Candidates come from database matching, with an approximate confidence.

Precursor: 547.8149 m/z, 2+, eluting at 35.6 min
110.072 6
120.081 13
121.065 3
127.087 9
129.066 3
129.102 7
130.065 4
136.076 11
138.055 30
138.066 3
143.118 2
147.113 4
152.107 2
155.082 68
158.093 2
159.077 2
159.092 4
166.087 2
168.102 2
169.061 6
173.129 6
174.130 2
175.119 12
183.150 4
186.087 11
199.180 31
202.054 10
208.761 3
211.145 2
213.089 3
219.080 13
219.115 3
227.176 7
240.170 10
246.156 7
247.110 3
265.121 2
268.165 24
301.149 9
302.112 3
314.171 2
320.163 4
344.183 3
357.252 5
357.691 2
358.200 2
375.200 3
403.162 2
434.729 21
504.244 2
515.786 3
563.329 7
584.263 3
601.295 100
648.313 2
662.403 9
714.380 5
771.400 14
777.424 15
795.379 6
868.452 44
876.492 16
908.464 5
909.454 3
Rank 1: LIPGIPEEAR
P(correct): 99%
Mods: none
Error: +1.9 ppm
Backbone bonds with an ion: 8 of 9
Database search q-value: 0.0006
Precursor neutral mass: 1093.615 Da
Fragment annotation:
601.295	y5+
155.082	internal PG
868.452	y8+
199.180	a2+
268.165	internal IPG
434.729	y8++
771.400	y7+
175.119	y1+
127.087	internal PG-CO
301.149	y5++
227.176	b2+
246.156	y2+
714.380	y6+
183.150	internal IP-CO
375.200	y3+
584.263	y5-NH3+
211.145	internal IP
504.244	y4+
357.691	y6++
158.093	y1-NH3+
Probably mixed in: AM[Oxidation]VDVFLQR/2 at m/z 547.79, with b2+ 219.080, y4+ 563.329, y5+ 662.403, y6+ 777.424, y7+ 876.492

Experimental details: The digesting enzyme was trypsin. Run on Q Exactive, fragmented with HCD.